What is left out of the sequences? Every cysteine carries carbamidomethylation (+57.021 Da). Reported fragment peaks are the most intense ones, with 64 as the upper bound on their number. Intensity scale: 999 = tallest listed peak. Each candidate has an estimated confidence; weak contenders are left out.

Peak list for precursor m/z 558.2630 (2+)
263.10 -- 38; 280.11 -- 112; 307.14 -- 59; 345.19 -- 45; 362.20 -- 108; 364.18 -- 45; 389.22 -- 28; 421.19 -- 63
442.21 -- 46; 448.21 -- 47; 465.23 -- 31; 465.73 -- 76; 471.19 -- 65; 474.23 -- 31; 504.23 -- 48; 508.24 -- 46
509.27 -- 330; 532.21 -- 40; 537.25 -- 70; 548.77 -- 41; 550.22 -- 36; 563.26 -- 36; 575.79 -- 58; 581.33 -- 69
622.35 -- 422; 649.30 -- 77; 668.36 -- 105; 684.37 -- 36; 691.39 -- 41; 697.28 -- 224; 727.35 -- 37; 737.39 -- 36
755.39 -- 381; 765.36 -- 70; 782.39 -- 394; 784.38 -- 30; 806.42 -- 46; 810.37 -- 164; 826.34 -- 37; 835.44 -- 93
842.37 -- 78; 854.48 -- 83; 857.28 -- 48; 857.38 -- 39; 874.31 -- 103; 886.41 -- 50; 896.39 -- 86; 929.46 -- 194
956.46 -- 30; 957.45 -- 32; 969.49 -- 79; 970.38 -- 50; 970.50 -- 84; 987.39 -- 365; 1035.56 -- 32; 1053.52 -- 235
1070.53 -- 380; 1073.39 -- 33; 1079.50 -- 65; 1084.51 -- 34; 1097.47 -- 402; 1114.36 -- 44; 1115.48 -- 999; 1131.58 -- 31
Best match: GEFCLFQSK - high
Modifications: only the fixed ones; Theoretical neutral mass: 1114.5117 Da; Mass error: -0.3 ppm; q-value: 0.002; Source protein: Lactotransferrin (Ltf, P08071); Species: Mus musculus; Precursor neutral mass: 1114.511 Da; Specificity: one end was not made by the enzyme
Peaks accounted for:
263.10 -- 38 "n/a"; 280.11 -- 112 "n/a"; 307.14 -- 59 "n/a"; 345.19 -- 45 "n/a"; 362.20 -- 108 "y3"; 364.18 -- 45 "n/a"; 389.22 -- 28 "internal LFQ"; 421.19 -- 63 "internal FCL"
442.21 -- 46 "n/a"; 448.21 -- 47 "n/a"; 465.23 -- 31 "y7++"; 465.73 -- 76 "n/a"; 471.19 -- 65 "n/a"; 474.23 -- 31 "n/a"; 504.23 -- 48 "n/a"; 508.24 -- 46 "n/a"
509.27 -- 330 "y4"; 532.21 -- 40 "n/a"; 537.25 -- 70 "n/a"; 548.77 -- 41 "n/a"; 550.22 -- 36 "n/a"; 563.26 -- 36 "n/a"; 575.79 -- 58 "n/a"; 581.33 -- 69 "n/a"
622.35 -- 422 "y5"; 649.30 -- 77 "n/a"; 668.36 -- 105 "n/a"; 684.37 -- 36 "n/a"; 691.39 -- 41 "n/a"; 697.28 -- 224 "n/a"; 727.35 -- 37 "n/a"; 737.39 -- 36 "n/a"
755.39 -- 381 "n/a"; 765.36 -- 70 "y6-NH3"; 782.39 -- 394 "y6"; 784.38 -- 30 "n/a"; 806.42 -- 46 "n/a"; 810.37 -- 164 "n/a"; 826.34 -- 37 "n/a"; 835.44 -- 93 "n/a"
842.37 -- 78 "n/a"; 854.48 -- 83 "n/a"; 857.28 -- 48 "n/a"; 857.38 -- 39 "n/a"; 874.31 -- 103 "n/a"; 886.41 -- 50 "n/a"; 896.39 -- 86 "n/a"; 929.46 -- 194 "y7"
956.46 -- 30 "n/a"; 957.45 -- 32 "n/a"; 969.49 -- 79 "n/a"; 970.38 -- 50 "n/a"; 970.50 -- 84 "n/a"; 987.39 -- 365 "n/a"; 1035.56 -- 32 "n/a"; 1053.52 -- 235 "n/a"
1070.53 -- 380 "n/a"; 1073.39 -- 33 "n/a"; 1079.50 -- 65 "n/a"; 1084.51 -- 34 "n/a"; 1097.47 -- 402 "n/a"; 1114.36 -- 44 "n/a"; 1115.48 -- 999 "n/a"; 1131.58 -- 31 "n/a"

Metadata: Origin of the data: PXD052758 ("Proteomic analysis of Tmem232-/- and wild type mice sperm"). Origin (species): Mus musculus. Recorded for this sample: material: sperm from caudal epididymis; time: 8 weeks old; multiplexed genotypes: Tmem232 knockout and wild type. Digestion protease: trypsin. Which instrument? timsTOF Pro. Fragment peaks have been charge-reduced to 1+ wherever their charge could be determined.